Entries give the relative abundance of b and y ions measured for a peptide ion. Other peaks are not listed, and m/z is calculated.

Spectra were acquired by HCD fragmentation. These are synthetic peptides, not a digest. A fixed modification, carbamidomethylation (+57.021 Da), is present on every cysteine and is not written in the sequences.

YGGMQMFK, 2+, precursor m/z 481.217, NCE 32
147.113   15 (y1)
221.092   24 (b2)
278.114   13 (b3)
294.181   26 (y2)
342.664   1 (y5 2+)
371.175   1 (y6 2+)
409.154   2 (b4)
425.222   21 (y3)
537.213   1 (b5)
553.280   10 (y4)
668.253   1 (b6)
684.321   6 (y5)
741.342   31 (y6)
798.364   100 (y7)

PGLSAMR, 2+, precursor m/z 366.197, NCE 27
155.081   28 (b2)
175.119   14 (y1)
268.166   4 (b3)
306.159   1 (y2)
377.197   5 (y3)
464.229   32 (y4)
577.313   23 (y5)
634.334   100 (y6)

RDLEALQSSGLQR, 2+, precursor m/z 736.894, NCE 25
175.119   100 (y1)
272.135   82 (b2)
303.178   8 (y2)
514.262   87 (b4)
560.315   11 (y5)
585.299   13 (b5)
647.347   13 (y6)
649.839   7 (b12 2+)
698.383   21 (b6)
775.406   10 (y7)
826.442   31 (b7)
888.490   10 (y8)
959.527   72 (y9)
1000.506   11 (b9)
1057.527   19 (b10)
1088.569   8 (y10)
1170.611   22 (b11)
1201.654   46 (y11)
1298.670   52 (b12)
1316.680   34 (y12)

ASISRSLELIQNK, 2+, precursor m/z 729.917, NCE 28
147.113   26 (y1)
261.156   52 (y2)
389.214   34 (y3)
479.272   14 (b9 2+)
502.298   32 (y4)
615.382   15 (y5)
694.399   10 (y12 2+)
715.410   13 (b7)
744.425   10 (y6)
844.452   29 (b8)
957.536   51 (b9)
1070.620   100 (b10)
1198.679   51 (b11)
1312.722   19 (b12)

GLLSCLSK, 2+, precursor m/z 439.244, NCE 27
147.113   3 (y1)
171.113   28 (b2)
234.145   9 (y2)
284.197   4 (b3)
297.649   1 (y5 2+)
347.229   5 (y3)
354.191   16 (y6 2+)
371.229   1 (b4)
410.733   1 (y7 2+)
507.260   12 (y4)
531.260   1 (b5)
594.292   71 (y5)
707.376   100 (y6)
731.376   1 (b7)

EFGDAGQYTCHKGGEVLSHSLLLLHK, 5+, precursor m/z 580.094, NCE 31
147.113   30 (y1)
277.118   7 (b2)
284.172   27 (y2)
397.256   13 (y3)
412.274   5 (y7 2+)
449.167   2 (b4)
480.803   13 (y8 2+)
510.340   11 (y4)
524.319   12 (y9 2+)
590.012   12 (y16 3+)
623.424   20 (y5)
630.395   6 (y11 2+)
643.356   21 (y17 3+)
677.039   54 (y18 3+)
731.393   100 (y19 3+)
736.508   13 (y6)
751.938   14 (y14 2+)
774.079   12 (y20 3+)
793.086   43 (y21 3+)
815.986   7 (y15 2+)
816.765   20 (y22 3+)
823.540   23 (y7)
884.515   4 (y16 2+)
960.599   5 (y8)
1047.631   6 (y9)

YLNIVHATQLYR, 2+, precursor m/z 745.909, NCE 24
175.119   9 (y1)
277.155   12 (b2)
338.182   4 (y2)
391.198   53 (b3)
444.738   9 (y7 2+)
451.266   4 (y3)
494.272   8 (y8 2+)
504.282   32 (b4)
550.814   9 (y9 2+)
579.325   5 (y4)
603.350   18 (b5)
607.836   62 (y10 2+)
664.378   15 (y11 2+)
680.373   19 (y5)
740.409   21 (b6)
751.410   40 (y6)
811.446   11 (b7)
888.469   100 (y7)
912.494   3 (b8)
987.537   57 (y8)
1040.552   3 (b9)
1100.621   9 (y9)
1153.636   4 (b10)
1214.664   13 (y10)
1316.700   5 (b11)

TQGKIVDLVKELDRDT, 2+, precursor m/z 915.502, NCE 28
120.066   6 (y1)
230.114   100 (b2)
287.135   32 (b3)
391.194   55 (y3)
415.230   52 (b4)
506.221   16 (y4)
528.314   96 (b5)
619.305   22 (y5)
627.382   40 (b6)
708.391   9 (y12 2+)
742.409   37 (b7)
748.347   37 (y6)
800.949   15 (y14 2+)
855.493   24 (b8)
876.442   63 (y7)
954.562   16 (b9)
975.511   25 (y8)
1088.595   39 (y9)
1203.622   42 (y10)
1302.690   45 (y11)
1415.774   28 (y12)

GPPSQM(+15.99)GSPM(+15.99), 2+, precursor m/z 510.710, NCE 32
155.081   23 (b2)
166.053   22 (y1)
263.106   100 (y2)
350.138   3 (y3)
467.225   8 (b5)
614.260   6 (b6)
758.314   9 (b8)